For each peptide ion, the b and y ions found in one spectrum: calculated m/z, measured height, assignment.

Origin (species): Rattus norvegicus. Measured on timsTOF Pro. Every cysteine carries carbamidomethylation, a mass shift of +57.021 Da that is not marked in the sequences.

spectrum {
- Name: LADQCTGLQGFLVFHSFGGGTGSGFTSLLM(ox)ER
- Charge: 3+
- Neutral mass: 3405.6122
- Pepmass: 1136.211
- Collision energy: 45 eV
M/Z | int | ion
689.292 | 131 | b6+
746.314 | 898 | b7+
764.397 | 686 | y6+
859.398 | 616 | b8+
865.445 | 353 | y7+
928.933 | 565 | y18++
987.456 | 383 | b9+
989.978 | 797 | b18++
1052.002 | 939 | y20++
1069.535 | 474 | y9+
1108.544 | 646 | y21++
1126.034 | 999 | b22++
1191.546 | 827 | b11+
1213.588 | 333 | y11+
1274.618 | 91 | y24++
1359.671 | 252 | y26++
1422.177 | 616 | b28++
}

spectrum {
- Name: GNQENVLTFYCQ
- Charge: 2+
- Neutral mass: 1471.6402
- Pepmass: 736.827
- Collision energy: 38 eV
M/Z | int | ion
307.107 | 999 | y2+
429.173 | 416 | b4+
470.170 | 537 | y3+
617.239 | 555 | y4+
642.284 | 176 | b6+
718.286 | 379 | y5+
755.368 | 675 | b7+
831.371 | 185 | y6+
856.416 | 943 | b8+
1166.548 | 324 | b10+
}

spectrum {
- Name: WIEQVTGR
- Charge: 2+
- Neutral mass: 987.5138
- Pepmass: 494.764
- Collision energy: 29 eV
M/Z | int | ion
300.171 | 331 | b2+
333.188 | 470 | y3+
429.213 | 769 | b3+
432.257 | 732 | y4+
560.315 | 668 | y5+
656.340 | 475 | b5+
689.358 | 999 | y6+
802.442 | 369 | y7+
}

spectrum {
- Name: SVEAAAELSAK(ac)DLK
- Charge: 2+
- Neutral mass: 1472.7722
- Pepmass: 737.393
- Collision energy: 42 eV
M/Z | int | ion
260.197 | 395 | y2+
316.150 | 294 | b3+
375.224 | 513 | y3+
387.187 | 374 | b4+
458.225 | 278 | b5+
529.262 | 96 | b6+
545.329 | 443 | y4+
616.366 | 406 | y5+
658.304 | 411 | b7+
703.398 | 289 | y6+
816.483 | 427 | y7+
945.525 | 999 | y8+
1016.562 | 374 | y9+
1087.599 | 358 | y10+
1158.636 | 294 | y11+
1287.679 | 166 | y12+
}

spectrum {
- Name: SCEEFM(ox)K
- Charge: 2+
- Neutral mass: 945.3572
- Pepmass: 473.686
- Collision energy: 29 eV
M/Z | int | ion
248.070 | 211 | b2+
294.148 | 809 | y2+
377.113 | 280 | b3+
441.217 | 748 | y3+
506.155 | 256 | b4+
570.259 | 972 | y4+
653.224 | 139 | b5+
699.302 | 999 | y5+
859.332 | 326 | y6+
}

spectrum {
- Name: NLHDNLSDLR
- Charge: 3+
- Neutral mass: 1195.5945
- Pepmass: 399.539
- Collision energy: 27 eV
M/Z | int | ion
288.203 | 875 | y2+
403.230 | 496 | y3+
480.220 | 531 | b4+
485.241 | 531 | y8++
490.262 | 999 | y4+
594.263 | 469 | b5+
603.346 | 496 | y5+
717.389 | 220 | y6+
794.379 | 351 | b7+
832.416 | 255 | y7+
}

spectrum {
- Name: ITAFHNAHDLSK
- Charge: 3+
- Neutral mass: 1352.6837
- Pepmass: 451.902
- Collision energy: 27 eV
M/Z | int | ion
347.229 | 999 | y3+
392.701 | 594 | y7++
461.230 | 533 | y8++
462.256 | 514 | y4+
534.765 | 448 | y9++
570.283 | 457 | y10++
599.315 | 316 | y5+
604.296 | 184 | b11++
620.807 | 815 | y11++
670.352 | 514 | y6+
684.346 | 292 | b6+
784.395 | 410 | y7+
921.454 | 283 | y8+
1007.469 | 278 | b9+
1068.522 | 170 | y9+
}

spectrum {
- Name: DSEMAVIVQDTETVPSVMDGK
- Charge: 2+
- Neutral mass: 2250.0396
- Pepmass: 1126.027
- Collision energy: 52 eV
M/Z | int | ion
319.161 | 999 | y3+
534.186 | 432 | b5+
633.255 | 503 | b6+
733.355 | 716 | y7+
845.407 | 64 | b8+
933.471 | 276 | y9+
1163.561 | 432 | y11+
1189.541 | 241 | b11+
1406.647 | 85 | y13+
}

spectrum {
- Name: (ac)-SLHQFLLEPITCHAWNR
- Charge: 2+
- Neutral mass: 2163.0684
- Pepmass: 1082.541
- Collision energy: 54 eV
M/Z | int | ion
380.193 | 911 | b3+
508.251 | 622 | b4+
655.320 | 605 | b5+
683.337 | 579 | y5+
768.404 | 999 | b6+
843.368 | 272 | y6+
881.488 | 570 | b7+
944.416 | 683 | y7+
1010.531 | 500 | b8+
1057.500 | 237 | y8+
1154.552 | 622 | y9+
1283.595 | 614 | y10+
1396.679 | 368 | y11+
1509.763 | 324 | y12+
}

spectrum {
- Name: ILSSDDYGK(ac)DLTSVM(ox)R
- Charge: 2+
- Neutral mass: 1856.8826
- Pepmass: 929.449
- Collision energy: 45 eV
M/Z | int | ion
227.175 | 510 | b2+
322.154 | 999 | y2+
401.239 | 897 | b4+
508.255 | 928 | y4+
609.302 | 673 | y5+
631.293 | 581 | b6+
722.387 | 622 | y6+
794.357 | 408 | b7+
837.413 | 856 | y7+
851.378 | 387 | b8+
1007.519 | 112 | y8+
1021.484 | 724 | b9+
1064.541 | 469 | y9+
1136.511 | 224 | b10+
1227.604 | 255 | y10+
1249.595 | 489 | b11+
1342.631 | 449 | y11+
1457.658 | 449 | y12+
1631.722 | 316 | y14+
}

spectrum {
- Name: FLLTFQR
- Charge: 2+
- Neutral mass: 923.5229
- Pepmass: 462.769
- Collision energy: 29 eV
M/Z | int | ion
261.160 | 354 | b2+
450.246 | 386 | y3+
551.294 | 645 | y4+
664.378 | 999 | y5+
777.462 | 519 | y6+
}

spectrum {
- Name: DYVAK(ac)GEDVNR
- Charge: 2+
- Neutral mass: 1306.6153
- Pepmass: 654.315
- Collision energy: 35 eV
M/Z | int | ion
279.098 | 398 | b2+
289.162 | 461 | y2+
378.166 | 209 | b3+
388.230 | 364 | y3+
449.203 | 373 | b4+
503.257 | 495 | y4+
619.309 | 262 | b5+
632.300 | 437 | y5+
689.321 | 999 | y6+
859.427 | 383 | y7+
930.464 | 805 | y8+
1029.532 | 315 | y9+
}

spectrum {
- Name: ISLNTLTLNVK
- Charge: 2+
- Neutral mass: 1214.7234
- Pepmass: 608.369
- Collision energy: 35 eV
M/Z | int | ion
201.123 | 407 | b2+
360.224 | 307 | y3+
428.250 | 396 | b4+
473.308 | 270 | y4+
529.298 | 248 | b5+
574.356 | 999 | y5+
642.382 | 285 | b6+
687.440 | 565 | y6+
788.488 | 703 | y7+
902.531 | 248 | y8+
1015.615 | 354 | y9+
1102.647 | 380 | y10+
}

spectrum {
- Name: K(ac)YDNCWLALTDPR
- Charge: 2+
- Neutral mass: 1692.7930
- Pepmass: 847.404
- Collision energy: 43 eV
M/Z | int | ion
272.172 | 999 | y2+
334.176 | 298 | b2+
387.199 | 298 | y3+
449.203 | 711 | b3+
488.246 | 539 | y4+
563.246 | 225 | b4+
601.330 | 680 | y5+
672.367 | 743 | y6+
723.277 | 486 | b5+
785.452 | 282 | y7+
909.356 | 419 | b6+
971.531 | 413 | y8+
1022.440 | 199 | b7+
1093.477 | 209 | b8+
1131.562 | 235 | y9+
1245.604 | 230 | y10+
1307.609 | 303 | b10+
1360.631 | 293 | y11+
1422.636 | 167 | b11+
}